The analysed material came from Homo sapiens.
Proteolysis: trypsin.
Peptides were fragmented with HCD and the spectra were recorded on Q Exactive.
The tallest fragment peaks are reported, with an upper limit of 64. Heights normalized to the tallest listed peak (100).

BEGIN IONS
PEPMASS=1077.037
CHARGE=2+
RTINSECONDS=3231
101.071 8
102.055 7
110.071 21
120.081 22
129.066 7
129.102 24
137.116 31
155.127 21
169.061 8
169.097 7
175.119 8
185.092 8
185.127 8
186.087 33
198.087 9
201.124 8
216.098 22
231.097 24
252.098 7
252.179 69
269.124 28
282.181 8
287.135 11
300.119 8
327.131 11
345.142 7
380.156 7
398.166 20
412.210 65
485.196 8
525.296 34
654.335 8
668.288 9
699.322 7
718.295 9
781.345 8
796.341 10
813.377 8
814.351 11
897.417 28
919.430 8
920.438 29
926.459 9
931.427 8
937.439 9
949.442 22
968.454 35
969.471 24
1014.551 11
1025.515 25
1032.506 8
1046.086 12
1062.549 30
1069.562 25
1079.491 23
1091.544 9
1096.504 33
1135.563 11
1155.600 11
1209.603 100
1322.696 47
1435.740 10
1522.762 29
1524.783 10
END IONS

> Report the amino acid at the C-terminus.
Residue: lysine (K).

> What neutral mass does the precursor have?
Multiplying (m/z − 1.00728) by 2 gives a neutral mass of 2152.059 Da.

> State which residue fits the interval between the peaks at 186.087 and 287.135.
It works out to 101.048, which fits threonine (T) (residue mass 101.048).

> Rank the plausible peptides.
ANTESQSLILQANEELC[+57.0215]PK[+8.0142], probability 0.99

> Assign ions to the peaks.
ion	m/z
immonium Q	101.071
immonium E	102.055
y1-H2O	137.116
y1	155.127
b2-NH3	169.061
b2	186.087
internal NT-H2O	198.087
internal SL	201.124
internal NT	216.098
internal TE	231.097
y2	252.179
b3-H2O	269.124
b3	287.135
internal NTE-H2O	327.131
internal NTE	345.142
b4-H2O	398.166
y3	412.210
b5-H2O	485.196
y4	525.296
y5	654.335
b7	718.295
b8-H2O	813.377
b8-NH3	814.351
y7	897.417
b9-H2O	926.459
y8	968.454
y18-H2O++	1032.506
y9-NH3	1079.491
y9	1096.504
y10	1209.603
y11	1322.696

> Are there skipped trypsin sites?
Zero missed sites.

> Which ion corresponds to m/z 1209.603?
The annotation at m/z 1209.603 is y10, which stands for the last 10 residues (LQANEELCPK), charge 1+.